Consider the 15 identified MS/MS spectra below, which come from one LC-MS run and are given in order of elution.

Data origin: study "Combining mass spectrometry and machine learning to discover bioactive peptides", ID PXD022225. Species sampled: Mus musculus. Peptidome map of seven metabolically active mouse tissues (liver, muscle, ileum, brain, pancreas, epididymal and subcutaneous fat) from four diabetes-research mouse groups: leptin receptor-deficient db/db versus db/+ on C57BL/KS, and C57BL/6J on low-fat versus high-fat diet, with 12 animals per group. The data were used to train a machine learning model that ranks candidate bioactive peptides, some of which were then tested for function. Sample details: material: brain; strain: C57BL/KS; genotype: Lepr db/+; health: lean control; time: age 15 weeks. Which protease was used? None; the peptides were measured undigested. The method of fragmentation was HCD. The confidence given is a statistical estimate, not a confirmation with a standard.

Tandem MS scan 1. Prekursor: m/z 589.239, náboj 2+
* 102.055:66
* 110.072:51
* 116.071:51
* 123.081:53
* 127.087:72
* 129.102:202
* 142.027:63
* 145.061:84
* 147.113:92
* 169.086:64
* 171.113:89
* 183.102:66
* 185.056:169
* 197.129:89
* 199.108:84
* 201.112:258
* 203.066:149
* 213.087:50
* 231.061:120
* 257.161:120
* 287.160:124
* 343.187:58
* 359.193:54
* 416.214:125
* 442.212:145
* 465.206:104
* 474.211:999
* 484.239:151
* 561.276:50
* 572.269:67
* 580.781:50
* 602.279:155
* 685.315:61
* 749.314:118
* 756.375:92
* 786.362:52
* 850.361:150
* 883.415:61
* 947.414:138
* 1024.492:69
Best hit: DDPTM[Oxidation]GEGPDK - 99%
PTMs: oxidation on M5 | Monoisotopic mass: 1176.4605 Da | Order not shown by the fragments: G6-E7, P9-D10
Peak identities:
147.113	y1 +K
359.193	y3 +PD
416.214	y4 +G
602.279	y6 +GE
749.314	y7 +M[Oxidation]
850.361	y8 +T
947.414	y9 +P
474.211	y9++
231.061	b2 +DD
129.102	y1-H2O
685.315	y7-CH4SO
786.362	y8-CH4SO
883.415	y9-CH4SO
442.212	y9-CH4SO++
465.206	y9-H2O++
203.066	a2
171.113	internal PT-CO
199.108	internal PT
213.087	internal DP
102.055	imm(E)

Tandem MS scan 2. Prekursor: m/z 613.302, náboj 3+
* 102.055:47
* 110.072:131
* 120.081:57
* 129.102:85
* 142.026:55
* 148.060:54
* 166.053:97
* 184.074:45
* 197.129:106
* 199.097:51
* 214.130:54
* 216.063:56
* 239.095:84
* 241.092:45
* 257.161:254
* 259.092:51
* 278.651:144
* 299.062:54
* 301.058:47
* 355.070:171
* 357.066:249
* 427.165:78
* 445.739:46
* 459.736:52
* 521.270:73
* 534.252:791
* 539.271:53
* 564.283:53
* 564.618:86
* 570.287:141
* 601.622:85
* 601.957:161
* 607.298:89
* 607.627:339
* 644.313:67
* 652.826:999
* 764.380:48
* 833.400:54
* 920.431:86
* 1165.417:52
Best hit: GRGREPGAHSALDTREE - 90%
PTMs: none | Monoisotopic mass: 1836.8827 Da | Order not shown by the fragments: G1-R2, G3-E5, P6-H9, A11-D13, T14-E16
Peak identities:
148.060	y1 +E
534.252	y4 +TRE
833.400	y7 +ALD
920.431	y8 +S
214.130	b2 +GR
278.651	b5++ +GRE
459.736	b9++
652.826	b13++
259.092	y2-H2O
539.271	b5-NH3
764.380	b8-NH3
644.313	b13-NH3++
607.298	p-H2O+++
607.627	p-NH3+++
102.055	imm(E)
110.072	imm(H)

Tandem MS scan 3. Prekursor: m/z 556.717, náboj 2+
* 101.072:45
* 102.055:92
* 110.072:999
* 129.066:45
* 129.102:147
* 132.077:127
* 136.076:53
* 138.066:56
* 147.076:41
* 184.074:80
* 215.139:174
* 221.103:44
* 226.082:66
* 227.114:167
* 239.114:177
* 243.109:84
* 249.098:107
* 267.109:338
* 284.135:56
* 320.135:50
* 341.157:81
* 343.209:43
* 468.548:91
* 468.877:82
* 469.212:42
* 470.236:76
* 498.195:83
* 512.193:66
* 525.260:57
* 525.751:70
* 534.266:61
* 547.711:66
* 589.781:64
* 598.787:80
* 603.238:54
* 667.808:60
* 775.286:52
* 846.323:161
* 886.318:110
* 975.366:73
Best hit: HEAGDMMGGHA - 99%
PTMs: none | Monoisotopic mass: 1111.4175 Da | Order not shown by the fragments: G4-D5
Peak identities:
227.114	y2 +HA
284.135	y3 +G
341.157	y4 +G
603.238	y6 +MM
775.286	y8 +GD
846.323	y9 +A
975.366	y10 +E
267.109	b2 +HE
886.318	b9
512.193	b10++ +H
249.098	b2-H2O
320.135	b3-H2O
239.114	a2
547.711	p-H2O++
101.072	internal AG-CO
129.066	internal AG
102.055	imm(E)
110.072	imm(H)

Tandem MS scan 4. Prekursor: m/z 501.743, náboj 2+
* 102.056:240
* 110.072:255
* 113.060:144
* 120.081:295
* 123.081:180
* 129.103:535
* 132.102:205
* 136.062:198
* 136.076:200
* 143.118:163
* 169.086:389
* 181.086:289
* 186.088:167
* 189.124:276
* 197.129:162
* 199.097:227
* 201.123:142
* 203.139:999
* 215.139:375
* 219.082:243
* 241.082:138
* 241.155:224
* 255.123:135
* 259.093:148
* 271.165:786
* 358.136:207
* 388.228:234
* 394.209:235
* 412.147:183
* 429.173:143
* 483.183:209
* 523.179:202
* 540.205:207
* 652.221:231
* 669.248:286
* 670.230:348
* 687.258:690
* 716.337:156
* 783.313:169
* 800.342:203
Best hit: EEANGGEILA - 90%
PTMs: none | Monoisotopic mass: 1001.4666 Da | Order not shown by the fragments: A3-E7, L9-A10
Peak identities:
203.139	y2 +LA
259.093	b2 +EE
687.258	b7
800.342	b8 +I
241.082	b2-H2O
483.183	b5-H2O
540.205	b6-H2O
669.248	b7-H2O
670.230	b7-NH3
783.313	b8-NH3
102.056	a1
358.136	internal NGGE

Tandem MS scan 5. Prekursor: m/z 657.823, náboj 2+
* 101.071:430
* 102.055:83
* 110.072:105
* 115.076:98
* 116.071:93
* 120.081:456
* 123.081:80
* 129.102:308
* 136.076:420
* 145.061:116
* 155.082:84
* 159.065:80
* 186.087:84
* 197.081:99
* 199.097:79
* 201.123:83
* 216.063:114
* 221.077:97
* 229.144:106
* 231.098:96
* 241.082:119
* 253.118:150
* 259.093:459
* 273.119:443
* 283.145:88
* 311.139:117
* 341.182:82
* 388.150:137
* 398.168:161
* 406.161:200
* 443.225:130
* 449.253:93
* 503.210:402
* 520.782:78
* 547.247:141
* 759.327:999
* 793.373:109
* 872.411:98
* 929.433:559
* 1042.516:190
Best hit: SGQLGLPDEENR - 99%
PTMs: none | Monoisotopic mass: 1313.6212 Da | Order not shown by the fragments: S1-G2, P7-D8, E9-R12
Peak identities:
547.247	y4
759.327	y6 +PD
872.411	y7 +L
929.433	y8 +G
1042.516	y9 +L
145.061	b2 +SG
273.119	b3 +Q
443.225	b5 +LG
101.071	imm(Q)
102.055	imm(E)

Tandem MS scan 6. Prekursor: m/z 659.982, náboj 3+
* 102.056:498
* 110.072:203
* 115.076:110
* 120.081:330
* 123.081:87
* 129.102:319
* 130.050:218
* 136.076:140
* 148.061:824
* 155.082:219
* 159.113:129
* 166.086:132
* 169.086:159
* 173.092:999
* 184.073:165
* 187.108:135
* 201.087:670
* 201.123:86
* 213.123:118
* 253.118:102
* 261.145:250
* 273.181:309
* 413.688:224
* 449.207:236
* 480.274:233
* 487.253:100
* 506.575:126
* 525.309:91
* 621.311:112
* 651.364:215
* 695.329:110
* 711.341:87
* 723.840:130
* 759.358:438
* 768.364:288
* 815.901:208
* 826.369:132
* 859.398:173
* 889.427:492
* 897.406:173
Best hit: AEPAERGAEDALGGHQGALE - 85%
PTMs: none | Monoisotopic mass: 1976.9188 Da | Order not shown by the fragments: A1-E2, P3-G7, A8-L12, G13-A18
Peak identities:
148.061	y1 +E
261.145	y2 +L
768.364	y8
889.427	y18++
201.087	b2 +AE
711.341	b7
859.398	b18++
130.050	y1-H2O
173.092	a2
102.056	imm(E)
110.072	imm(H)

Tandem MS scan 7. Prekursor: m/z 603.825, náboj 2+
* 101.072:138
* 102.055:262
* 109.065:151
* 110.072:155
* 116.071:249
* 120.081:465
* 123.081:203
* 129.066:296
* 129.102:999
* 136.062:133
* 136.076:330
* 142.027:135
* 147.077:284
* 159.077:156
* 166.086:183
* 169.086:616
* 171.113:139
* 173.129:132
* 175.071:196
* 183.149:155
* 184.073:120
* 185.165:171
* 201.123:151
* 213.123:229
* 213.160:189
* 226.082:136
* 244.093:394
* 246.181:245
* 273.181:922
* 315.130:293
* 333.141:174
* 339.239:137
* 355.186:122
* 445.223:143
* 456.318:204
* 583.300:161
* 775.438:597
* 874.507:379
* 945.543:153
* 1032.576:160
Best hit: SSSAVTM[Oxidation]APIKV - 99%
PTMs: oxidation on M7 | Monoisotopic mass: 1205.6326 Da | Order not shown by the fragments: T6-A8, P9-I10, K11-V12
Peak identities:
246.181	y2 +KV
456.318	y4 +PI
775.438	y7 +TM[Oxidation]A
874.507	y8 +V
945.543	y9 +A
1032.576	y10 +S
175.071	b2 +SS
333.141	b4 +SA
244.093	b3-H2O
315.130	b4-H2O
147.077	a2
339.239	internal PIK

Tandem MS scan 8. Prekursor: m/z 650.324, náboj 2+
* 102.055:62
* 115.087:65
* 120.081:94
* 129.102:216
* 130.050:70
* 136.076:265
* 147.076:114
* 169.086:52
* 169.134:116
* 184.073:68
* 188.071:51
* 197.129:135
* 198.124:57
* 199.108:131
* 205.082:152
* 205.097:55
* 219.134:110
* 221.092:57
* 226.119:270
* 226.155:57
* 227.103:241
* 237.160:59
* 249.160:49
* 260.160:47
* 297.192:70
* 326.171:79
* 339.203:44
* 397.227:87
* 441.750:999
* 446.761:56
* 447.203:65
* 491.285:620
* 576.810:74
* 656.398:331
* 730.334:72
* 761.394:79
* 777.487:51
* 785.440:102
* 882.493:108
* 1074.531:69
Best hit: PQLEDEAKELQ - 90%
PTMs: none | Monoisotopic mass: 1298.6354 Da | Order not shown by the fragments: P1-Q2, E4-E9
Peak identities:
147.076	y1 +Q
260.160	y2 +L
1074.531	y9
226.119	b2 +PQ
339.203	b3 +L
130.050	y1-NH3
198.124	a2
102.055	imm(E)

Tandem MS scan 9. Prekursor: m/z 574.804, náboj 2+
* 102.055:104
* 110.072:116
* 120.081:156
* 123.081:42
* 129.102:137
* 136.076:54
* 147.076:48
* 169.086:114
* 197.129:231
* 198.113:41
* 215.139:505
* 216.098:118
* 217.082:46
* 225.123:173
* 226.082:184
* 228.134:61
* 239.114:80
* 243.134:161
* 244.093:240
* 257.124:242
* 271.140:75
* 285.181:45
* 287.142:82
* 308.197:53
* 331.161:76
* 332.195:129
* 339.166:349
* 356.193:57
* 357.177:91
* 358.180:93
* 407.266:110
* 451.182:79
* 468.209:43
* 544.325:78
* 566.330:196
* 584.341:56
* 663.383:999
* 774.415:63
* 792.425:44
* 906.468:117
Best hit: ELNEPPLVHT - 99%
PTMs: none | Monoisotopic mass: 1147.5873 Da | Order not shown by the fragments: E1-L2, P6-L7, H9-T10
Peak identities:
257.124	y2 +HT
356.193	y3 +V
566.330	y5 +PL
663.383	y6 +P
332.195	y6++
792.425	y7 +E
906.468	y8 +N
243.134	b2 +EL
357.177	b3 +N
239.114	y2-H2O
774.415	y7-H2O
225.123	b2-H2O
339.166	b3-H2O
468.209	b4-H2O
102.055	a1
215.139	a2
216.098	internal NE-CO
226.082	internal NE-H2O
228.134	internal LN
244.093	internal NE
308.197	internal PPL
407.266	internal PPLV
544.325	internal PPLVH
110.072	imm(H)

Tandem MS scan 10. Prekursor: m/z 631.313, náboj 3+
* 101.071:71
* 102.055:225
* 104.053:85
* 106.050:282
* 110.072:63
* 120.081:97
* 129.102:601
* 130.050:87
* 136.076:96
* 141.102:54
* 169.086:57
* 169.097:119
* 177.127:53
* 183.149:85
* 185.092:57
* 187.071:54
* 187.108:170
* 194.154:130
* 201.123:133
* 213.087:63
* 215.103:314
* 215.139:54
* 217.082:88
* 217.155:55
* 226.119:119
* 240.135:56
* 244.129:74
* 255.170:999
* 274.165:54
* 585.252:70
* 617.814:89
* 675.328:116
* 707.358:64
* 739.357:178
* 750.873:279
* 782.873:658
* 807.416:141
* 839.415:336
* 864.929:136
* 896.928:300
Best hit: VDISQDNALRDEM[Oxidation]RTL - 90%
PTMs: oxidation on M13 | Monoisotopic mass: 1890.9105 Da | Order not shown by the fragments: N7-L16
Peak identities:
617.814	y10++
675.328	y11++ +D
739.357	y12++ +Q
782.873	y13++ +S
839.415	y14++ +I
896.928	y15++ +D
215.103	b2 +VD
215.139	y2-H2O
707.358	y12-CH4SO++
750.873	y13-CH4SO++
807.416	y14-CH4SO++
864.929	y15-CH4SO++
187.108	a2
101.071	imm(Q)
102.055	imm(E)
104.053	imm(M)

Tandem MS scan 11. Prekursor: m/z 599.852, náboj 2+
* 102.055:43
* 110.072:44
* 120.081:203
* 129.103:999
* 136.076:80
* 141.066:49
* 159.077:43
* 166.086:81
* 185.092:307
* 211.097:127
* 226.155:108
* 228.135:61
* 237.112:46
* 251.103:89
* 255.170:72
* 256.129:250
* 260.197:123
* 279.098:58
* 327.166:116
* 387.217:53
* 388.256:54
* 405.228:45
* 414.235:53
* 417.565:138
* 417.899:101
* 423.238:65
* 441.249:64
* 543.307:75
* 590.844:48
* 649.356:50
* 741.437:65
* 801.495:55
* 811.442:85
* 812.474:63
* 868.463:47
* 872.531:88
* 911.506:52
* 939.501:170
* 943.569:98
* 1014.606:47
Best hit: [Acetyl]-AAAAASRAVGAKL - 99%
PTMs: acetylation on the N-terminus | Monoisotopic mass: 1197.6830 Da | Order not shown by the fragments: A1-A2, S6-V9, K12-L13
Peak identities:
260.197	y2 +KL
388.256	y4 +GA
801.495	y8
872.531	y9 +A
943.569	y10 +A
1014.606	y11 +A
185.092	b2 +[Acetyl]-AA
256.129	b3 +A
327.166	b4 +A
811.442	b9
868.463	b10 +G
939.501	b11 +A
228.135	a3
911.506	a11
590.844	p-H2O++

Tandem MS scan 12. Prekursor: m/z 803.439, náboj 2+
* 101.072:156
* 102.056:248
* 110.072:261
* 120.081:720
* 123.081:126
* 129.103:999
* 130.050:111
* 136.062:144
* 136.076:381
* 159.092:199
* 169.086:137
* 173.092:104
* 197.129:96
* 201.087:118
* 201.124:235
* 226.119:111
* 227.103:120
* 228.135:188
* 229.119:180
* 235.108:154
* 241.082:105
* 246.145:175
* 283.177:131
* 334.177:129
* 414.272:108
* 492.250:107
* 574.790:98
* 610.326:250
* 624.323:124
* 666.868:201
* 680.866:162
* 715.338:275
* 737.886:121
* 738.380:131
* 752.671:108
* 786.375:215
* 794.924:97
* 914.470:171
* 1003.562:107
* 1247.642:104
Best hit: RGEVASDAKSFVLNL - 99%
PTMs: none | Monoisotopic mass: 1604.8522 Da | Order not shown by the fragments: R1-D7, S10-F11
Peak identities:
246.145	y2 +NL
715.338	b7
786.375	b8 +A
914.470	b9 +K
574.790	b11++ +SF
1247.642	b12 +V
624.323	b12++
680.866	b13++ +L
737.886	b14++ +N
228.135	y2-H2O
229.119	y2-NH3
492.250	b10-H2O++
794.924	p-NH3++
334.177	internal SFV
102.056	imm(E)
120.081	imm(F)

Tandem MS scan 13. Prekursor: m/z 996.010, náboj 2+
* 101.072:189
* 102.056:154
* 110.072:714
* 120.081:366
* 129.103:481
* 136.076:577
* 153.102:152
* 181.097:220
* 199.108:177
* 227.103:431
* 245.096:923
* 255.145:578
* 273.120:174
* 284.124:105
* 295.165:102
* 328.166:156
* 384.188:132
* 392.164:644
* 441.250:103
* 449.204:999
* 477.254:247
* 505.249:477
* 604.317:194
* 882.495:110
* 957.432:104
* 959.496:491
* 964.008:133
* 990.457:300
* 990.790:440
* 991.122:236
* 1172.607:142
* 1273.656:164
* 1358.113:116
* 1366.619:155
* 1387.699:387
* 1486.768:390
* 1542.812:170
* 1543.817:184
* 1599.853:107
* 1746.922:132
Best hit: PM[Oxidation]FIVNTNVPRASVPEGF - 90%
PTMs: oxidation on M2 | Monoisotopic mass: 1989.9982 Da | Order not shown by the fragments: P1-M2, N8-V9, P10-V14, P15-F18
Peak identities:
449.204	y4
959.496	y9
1172.607	y11 +NV
1273.656	y12 +T
1387.699	y13 +N
1486.768	y14 +V
1599.853	y15 +I
1746.922	y16 +F
245.096	b2 +PM[Oxidation]
392.164	b3 +F
505.249	b4 +I
604.317	b5 +V
1542.812	b14
181.097	b2-CH4SO
328.166	b3-CH4SO
441.250	b4-CH4SO
477.254	a4
964.008	p-CH4SO++
199.108	internal PE-CO
227.103	internal PE
284.124	internal PEG
102.056	imm(E)
120.081	imm(F)
1543.817	b14 iso1

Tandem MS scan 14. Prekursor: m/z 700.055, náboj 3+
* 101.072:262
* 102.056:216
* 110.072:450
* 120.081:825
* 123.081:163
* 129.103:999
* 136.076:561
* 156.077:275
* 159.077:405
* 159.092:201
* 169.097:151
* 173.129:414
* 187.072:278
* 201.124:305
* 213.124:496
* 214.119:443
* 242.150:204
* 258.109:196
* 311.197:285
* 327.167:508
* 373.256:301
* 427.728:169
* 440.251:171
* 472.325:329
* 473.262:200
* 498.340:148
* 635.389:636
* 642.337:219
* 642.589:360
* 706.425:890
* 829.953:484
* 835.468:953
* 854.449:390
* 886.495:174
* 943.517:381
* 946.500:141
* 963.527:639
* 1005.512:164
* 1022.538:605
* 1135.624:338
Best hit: [Acetyl]-AVNLSRNGPALQEAYVRVV - 99%
PTMs: acetylation on the N-terminus | Monoisotopic mass: 2097.1331 Da | Order not shown by the fragments: A1-V2, S5-G8, P9-A10, R17-V19
Peak identities:
373.256	y3 +RVV
472.325	y4 +V
635.389	y5 +Y
706.425	y6 +A
835.468	y7 +E
963.527	y8 +Q
829.953	y15++
886.495	y16++ +L
943.517	y17++ +N
213.124	b2 +[Acetyl]-AV
327.167	b3 +N
440.251	b4 +L
854.449	b8
427.728	b8++
1022.538	b10 +PA
1135.624	b11 +L
946.500	y8-NH3
473.262	y8-H2O++
1005.512	b10-NH3
169.097	internal PA
173.129	internal LS-CO
201.124	internal LS
214.119	internal VN
242.150	internal LQ
258.109	internal QE
101.072	imm(Q)
102.056	imm(E)
136.076	imm(Y)

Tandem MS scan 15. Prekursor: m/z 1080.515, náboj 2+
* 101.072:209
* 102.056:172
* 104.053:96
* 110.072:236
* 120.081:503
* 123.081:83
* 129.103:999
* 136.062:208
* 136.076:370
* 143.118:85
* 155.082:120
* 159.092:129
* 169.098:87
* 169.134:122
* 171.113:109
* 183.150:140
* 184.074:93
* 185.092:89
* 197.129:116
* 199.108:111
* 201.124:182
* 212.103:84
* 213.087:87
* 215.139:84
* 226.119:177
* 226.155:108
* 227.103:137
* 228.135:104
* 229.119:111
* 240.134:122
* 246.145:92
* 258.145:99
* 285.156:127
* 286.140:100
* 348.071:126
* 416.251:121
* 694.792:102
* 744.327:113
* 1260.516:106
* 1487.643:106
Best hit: RENEMDENLEQVSGIIGNL - 90%
PTMs: none | Monoisotopic mass: 2159.0165 Da | Order not shown by the fragments: R1-E10, S13-I15, I16-G17, N18-L19
Peak identities:
246.145	y2 +NL
416.251	y4 +IG
1260.516	b10
694.792	b11++ +Q
1487.643	b12 +V
744.327	b12++
228.135	y2-H2O
229.119	y2-NH3
285.156	y3-H2O
286.140	y3-NH3
101.072	imm(Q)
102.056	imm(E)
104.053	imm(M)